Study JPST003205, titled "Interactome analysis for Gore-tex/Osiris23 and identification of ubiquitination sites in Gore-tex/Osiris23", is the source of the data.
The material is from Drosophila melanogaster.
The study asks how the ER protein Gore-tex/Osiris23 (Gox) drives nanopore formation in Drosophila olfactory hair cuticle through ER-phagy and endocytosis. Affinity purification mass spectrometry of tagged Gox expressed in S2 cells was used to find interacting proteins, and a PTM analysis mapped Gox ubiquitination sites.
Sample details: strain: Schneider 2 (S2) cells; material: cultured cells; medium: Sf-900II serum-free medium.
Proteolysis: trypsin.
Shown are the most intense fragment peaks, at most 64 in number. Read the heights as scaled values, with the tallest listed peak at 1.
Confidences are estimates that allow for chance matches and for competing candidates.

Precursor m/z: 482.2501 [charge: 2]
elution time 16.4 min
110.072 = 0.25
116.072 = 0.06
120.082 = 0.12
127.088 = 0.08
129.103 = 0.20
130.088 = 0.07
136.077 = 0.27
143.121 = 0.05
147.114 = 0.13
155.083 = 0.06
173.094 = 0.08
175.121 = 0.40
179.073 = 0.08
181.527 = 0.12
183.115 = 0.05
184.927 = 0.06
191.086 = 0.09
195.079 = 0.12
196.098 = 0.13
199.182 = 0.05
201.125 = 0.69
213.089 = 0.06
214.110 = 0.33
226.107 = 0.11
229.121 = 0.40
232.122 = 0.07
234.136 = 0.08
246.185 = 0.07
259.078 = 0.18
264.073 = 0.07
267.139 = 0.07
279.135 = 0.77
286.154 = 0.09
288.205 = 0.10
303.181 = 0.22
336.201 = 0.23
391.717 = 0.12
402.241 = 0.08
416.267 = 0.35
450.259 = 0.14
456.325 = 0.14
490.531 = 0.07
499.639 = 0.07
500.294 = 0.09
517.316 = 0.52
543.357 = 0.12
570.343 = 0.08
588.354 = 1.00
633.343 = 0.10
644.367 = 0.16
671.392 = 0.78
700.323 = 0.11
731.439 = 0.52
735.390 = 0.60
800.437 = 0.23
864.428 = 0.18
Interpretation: VEM[Oxidation]ATLQR (prob. 99%)
Calculated mass: 962.4855 Da
Precursor mass error: +0.1 ppm
Matched intensity: 50%
Cleavages seen: 7 of 7
Protein: Proteasome subunit alpha type-4 (Prosalpha3, P18053)
Neutral mass: 962.486 Da
Order taken from the database: none
Assignments: 175.121 is y1 | 201.125 is a2 | 229.121 is b2 | 286.154 is y2-NH3 | 303.181 is y2 | 416.267 is y3 | 450.259 is precursor-CH4SO^2 | 517.316 is y4 | 570.343 is y5-H2O | 588.354 is y5 | 671.392 is y6-CH4SO | 735.390 is y6 | 800.437 is y7-CH4SO | 864.428 is y7